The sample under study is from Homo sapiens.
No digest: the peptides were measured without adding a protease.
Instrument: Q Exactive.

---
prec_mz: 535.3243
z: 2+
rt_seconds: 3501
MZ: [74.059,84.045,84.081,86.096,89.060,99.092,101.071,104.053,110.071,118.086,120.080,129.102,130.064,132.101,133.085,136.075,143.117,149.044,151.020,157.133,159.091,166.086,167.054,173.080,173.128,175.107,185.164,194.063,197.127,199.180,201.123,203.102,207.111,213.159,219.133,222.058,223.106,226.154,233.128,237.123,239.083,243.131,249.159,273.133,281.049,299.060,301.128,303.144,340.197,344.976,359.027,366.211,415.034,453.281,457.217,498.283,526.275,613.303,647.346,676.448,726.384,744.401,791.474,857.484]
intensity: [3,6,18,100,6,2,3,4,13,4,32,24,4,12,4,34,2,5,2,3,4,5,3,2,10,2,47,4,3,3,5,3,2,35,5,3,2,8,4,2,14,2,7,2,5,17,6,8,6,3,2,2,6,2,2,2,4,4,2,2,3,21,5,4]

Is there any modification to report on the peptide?
No reportable modification.

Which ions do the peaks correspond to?
imm. K-NH3 at 84.081 | imm. L/I at 86.096 | y1 at 132.101 | imm. W at 159.091 | a2 at 185.164 | y2-H2O at 201.123 | b2 at 213.159 | y2 at 219.133 | internal PK at 226.154 | internal NW-CO at 273.133 | internal NW at 301.128 | internal PKN at 340.197 | internal IPKN at 453.281 | internal PKNW at 526.275 | internal PKNWS at 613.303 | y5 at 647.346 | y6-H2O at 726.384 | y6 at 744.401 | y7 at 857.484

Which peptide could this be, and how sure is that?
VIIPKNWSL (prob. 99%)

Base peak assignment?
The signal at m/z 86.096 corresponds to imm. L/I, namely the immonium ion of leucine or isoleucine.